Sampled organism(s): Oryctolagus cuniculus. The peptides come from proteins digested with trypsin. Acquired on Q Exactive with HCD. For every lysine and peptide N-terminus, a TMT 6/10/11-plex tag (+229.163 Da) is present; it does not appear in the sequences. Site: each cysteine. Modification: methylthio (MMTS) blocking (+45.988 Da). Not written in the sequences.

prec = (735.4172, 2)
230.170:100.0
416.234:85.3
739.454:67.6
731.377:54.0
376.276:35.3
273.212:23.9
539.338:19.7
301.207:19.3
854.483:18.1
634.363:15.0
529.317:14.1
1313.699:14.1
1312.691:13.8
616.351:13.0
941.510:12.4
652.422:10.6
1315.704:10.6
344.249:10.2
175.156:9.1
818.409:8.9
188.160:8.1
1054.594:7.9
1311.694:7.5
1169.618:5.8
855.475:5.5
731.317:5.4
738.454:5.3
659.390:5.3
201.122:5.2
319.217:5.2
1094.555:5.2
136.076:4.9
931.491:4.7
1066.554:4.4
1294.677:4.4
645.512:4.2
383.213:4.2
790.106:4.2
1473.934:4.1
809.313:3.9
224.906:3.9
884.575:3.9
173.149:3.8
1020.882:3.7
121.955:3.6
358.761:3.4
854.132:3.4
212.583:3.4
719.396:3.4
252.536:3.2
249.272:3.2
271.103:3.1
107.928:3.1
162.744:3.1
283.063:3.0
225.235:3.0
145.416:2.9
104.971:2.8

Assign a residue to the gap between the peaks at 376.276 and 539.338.
The spacing of 163.062 matches tyrosine (Y), whose residue mass is 163.063.

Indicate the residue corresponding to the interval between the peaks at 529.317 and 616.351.
Here the gap is 87.034, a match for serine (S) with its residue mass of 87.032.

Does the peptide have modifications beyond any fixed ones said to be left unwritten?
Yes. What should be reported: deamidation on N5.

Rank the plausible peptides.
ADLSN(deam)SLYK
Assignment confidence: 0.99

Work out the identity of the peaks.
136.08 (immonium Y), 201.12 (LS internal), 230.17 (whole tag), 273.21 (a_1), 301.21 (b_1), 376.28 (y_1), 416.23 (b_2), 529.32 (b_3), 539.34 (y_2), 616.35 (b_4), 652.42 (y_3), 731.38 (b_5), 739.45 (y_4), 818.41 (b_6), 854.48 (y_5), 931.49 (b_7), 941.51 (y_6), 1054.59 (y_7), 1066.55 (a_8), 1094.56 (b_8), 1169.62 (y_8)

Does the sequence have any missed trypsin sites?
Count: 0.

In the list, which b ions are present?
b1, b2, b3, b4, b5, b6, b7 and b8.

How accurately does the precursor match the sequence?
From the calculated m/z, 735.4162, an error of +1.3 ppm follows.